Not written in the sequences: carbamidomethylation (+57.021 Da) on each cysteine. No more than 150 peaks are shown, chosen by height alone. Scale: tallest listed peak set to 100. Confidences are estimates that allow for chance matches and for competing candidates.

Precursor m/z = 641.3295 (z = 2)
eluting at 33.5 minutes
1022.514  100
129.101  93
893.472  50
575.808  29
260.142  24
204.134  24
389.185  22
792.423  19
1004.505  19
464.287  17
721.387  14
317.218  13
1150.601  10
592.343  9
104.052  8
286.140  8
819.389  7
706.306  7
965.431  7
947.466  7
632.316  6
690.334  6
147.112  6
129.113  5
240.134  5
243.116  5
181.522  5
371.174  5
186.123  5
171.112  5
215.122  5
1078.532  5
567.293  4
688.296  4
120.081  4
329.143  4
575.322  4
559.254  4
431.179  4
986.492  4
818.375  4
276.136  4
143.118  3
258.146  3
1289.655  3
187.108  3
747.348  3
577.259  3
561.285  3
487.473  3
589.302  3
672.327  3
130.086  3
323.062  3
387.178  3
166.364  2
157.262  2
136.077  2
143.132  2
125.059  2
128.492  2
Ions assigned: y1 (147.11), y2 (204.13), y3 (317.22), y4 (464.29), y5 (592.34), y6 (721.39), y7 (792.42), y8 (893.47), y9 (1022.51), y10 (1150.60), y10 2+ (575.81), b2 (260.14), b3 (389.19), b7 (818.38), b8 (965.43), b9 (1078.53), y1-H2O (129.10), y1-NH3 (130.09), y2-H2O (186.12), y2-NH3 (187.11), y5-NH3 (575.32), y9-H2O (1004.51), y10-NH3 2+ (567.29), b2-NH3 (243.12), b3-H2O (371.17), p-H2O 2+ (632.32), int. LG-CO (143.12), int. LG (171.11), int. KE-H2O (240.13), int. KE (258.15), int. QF (276.14), int. AEQ (329.14), int. ETAE (431.18), M immonium (104.05), F immonium (120.08)
Proposed peptide: MKETAEQFLGK, probability 99%
Modifications: none; Molecular formula: C56H92N14O18S; Calculated monoisotopic mass: 1280.6435 Da; Mass error: +0.8 ppm; Organism: Toxoplasma gondii; Measured neutral mass: 1280.644 Da; Order taken from the database: none

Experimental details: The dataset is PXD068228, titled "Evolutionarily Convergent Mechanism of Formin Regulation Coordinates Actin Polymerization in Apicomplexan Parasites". The sample was taken from Toxoplasma gondii ME49. Proteins were digested with trypsin. Instrument used: Orbitrap Eclipse.